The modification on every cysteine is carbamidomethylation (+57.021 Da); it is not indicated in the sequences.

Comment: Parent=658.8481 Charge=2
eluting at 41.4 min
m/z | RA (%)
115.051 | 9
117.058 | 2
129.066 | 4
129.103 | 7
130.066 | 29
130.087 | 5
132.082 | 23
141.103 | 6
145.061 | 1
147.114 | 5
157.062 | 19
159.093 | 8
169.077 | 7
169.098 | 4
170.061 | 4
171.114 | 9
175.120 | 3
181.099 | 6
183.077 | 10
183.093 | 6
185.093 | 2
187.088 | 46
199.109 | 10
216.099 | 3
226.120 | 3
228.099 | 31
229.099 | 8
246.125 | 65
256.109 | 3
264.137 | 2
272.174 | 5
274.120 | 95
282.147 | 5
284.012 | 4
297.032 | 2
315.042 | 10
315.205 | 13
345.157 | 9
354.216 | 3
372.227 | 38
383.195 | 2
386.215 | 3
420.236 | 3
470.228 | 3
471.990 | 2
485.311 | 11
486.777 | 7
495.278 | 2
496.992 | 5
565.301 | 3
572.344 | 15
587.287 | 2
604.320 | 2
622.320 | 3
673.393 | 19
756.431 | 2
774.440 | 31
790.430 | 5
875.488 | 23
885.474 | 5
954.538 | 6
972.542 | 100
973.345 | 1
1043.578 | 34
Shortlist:
1. SWAPTTTSLGPAK | 0.99
Mods: none
Theoretical neutral mass: 1315.6772 Da
Precursor mass error: +3.4 ppm
Intensity explained: 66%
Observed mass: 1315.682 Da
Residues the ladder does not order: S1-W2, P11-A12
Fragment annotation: 972.542 y10 | 274.120 b2 | 246.125 a2 | 372.227 y4 | 1043.578 y11 | 774.440 y8 | 875.488 y9 | 673.393 y7 | 572.344 y6 | 315.205 y3 | 485.311 y5 | 199.109 internal-PT | 345.157 b3 | 171.114 internal-LG | 159.093 imm(W) | 129.103 y1-H2O | 486.777 y10^2 | 181.099 internal-PT-H2O | 954.538 y10-H2O | 141.103 internal-AP-CO | 147.114 y1 | 130.087 y1-NH3 | 169.098 internal-AP | 256.109 b2-H2O | 226.120 internal-GPA | 354.216 y4-H2O | 756.431 y8-H2O

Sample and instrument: Organism(s): Homo sapiens. The data were collected using HCD fragmentation.